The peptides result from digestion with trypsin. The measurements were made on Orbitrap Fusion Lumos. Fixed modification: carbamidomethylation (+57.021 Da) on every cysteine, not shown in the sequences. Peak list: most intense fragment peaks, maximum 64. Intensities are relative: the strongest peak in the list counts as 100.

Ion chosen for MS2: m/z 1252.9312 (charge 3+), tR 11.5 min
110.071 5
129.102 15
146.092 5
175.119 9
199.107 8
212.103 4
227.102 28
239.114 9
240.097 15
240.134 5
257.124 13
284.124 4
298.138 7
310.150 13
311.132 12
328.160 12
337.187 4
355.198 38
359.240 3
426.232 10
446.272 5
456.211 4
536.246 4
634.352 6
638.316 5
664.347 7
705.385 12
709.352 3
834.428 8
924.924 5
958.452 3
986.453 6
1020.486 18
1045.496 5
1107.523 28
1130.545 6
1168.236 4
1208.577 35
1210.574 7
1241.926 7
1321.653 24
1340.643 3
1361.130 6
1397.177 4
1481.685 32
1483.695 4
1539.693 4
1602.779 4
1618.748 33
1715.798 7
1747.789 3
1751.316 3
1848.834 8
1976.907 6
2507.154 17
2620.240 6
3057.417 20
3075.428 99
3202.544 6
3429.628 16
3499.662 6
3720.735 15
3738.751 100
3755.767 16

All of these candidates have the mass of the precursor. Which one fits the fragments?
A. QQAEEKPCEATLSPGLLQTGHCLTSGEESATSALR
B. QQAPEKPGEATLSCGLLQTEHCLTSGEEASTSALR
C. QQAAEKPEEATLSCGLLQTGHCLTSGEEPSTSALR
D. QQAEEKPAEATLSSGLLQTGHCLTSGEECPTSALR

Choose B, QQAPEKPGEATLSCGLLQTEHCLTSGEEASTSALR. Series b and y, matched ions: 14 for A, 26 for B, 8 for C and 6 for D.

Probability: 0.99
Annotated peaks:
3075.43,y29
355.20,internal PEK
1208.58,y12
1618.75,y15
1481.69,y14
227.10,internal PE
1107.52,y11
1321.65,y13
3057.42,y29-H2O
1020.49,y10
2507.15,y23
3429.63,y32
240.10,b2-NH3
310.15,b3-H2O
257.12,b2
705.39,y7
311.13,b3-NH3
328.16,b3
426.23,internal APEK
175.12,y1
239.11,b2-H2O
199.11,internal PE-CO
834.43,y8
1848.83,y17
664.35,b6-H2O
1210.57,y22++
298.14,internal APE
1976.91,y18
1361.13,y25++
1130.55,y21++
634.35,y6
2620.24,y24
1045.50,y19++
110.07,Imm-H
638.32,internal PEKPGE
446.27,y4
924.92,y17++
536.25,b5-H2O
337.19,internal PEK-H2O
284.12,internal PGE
456.21,internal PGEAT
1747.79,y16
359.24,y3